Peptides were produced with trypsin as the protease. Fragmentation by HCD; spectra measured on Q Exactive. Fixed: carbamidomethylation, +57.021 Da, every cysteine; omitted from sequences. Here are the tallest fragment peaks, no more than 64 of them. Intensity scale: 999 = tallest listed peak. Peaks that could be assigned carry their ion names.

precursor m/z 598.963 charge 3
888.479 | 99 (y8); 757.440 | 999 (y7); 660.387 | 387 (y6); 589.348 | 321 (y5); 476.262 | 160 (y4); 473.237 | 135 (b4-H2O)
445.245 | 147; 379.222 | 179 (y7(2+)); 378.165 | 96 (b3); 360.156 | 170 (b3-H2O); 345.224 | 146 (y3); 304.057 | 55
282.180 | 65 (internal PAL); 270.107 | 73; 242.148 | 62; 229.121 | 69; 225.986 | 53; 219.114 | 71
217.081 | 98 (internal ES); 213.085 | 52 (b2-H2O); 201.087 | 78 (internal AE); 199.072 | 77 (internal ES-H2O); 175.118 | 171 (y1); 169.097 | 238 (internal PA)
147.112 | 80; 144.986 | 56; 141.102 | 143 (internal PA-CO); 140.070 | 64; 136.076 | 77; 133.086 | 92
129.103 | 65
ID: ETFIAESEMPALMGLR
Confidence: 99%
Chemical formula: C78H127N19O25S2
Calculated monoisotopic mass: 1793.8692 Da
Order not shown by the fragments: E1-F3, I4-E8, G14-L15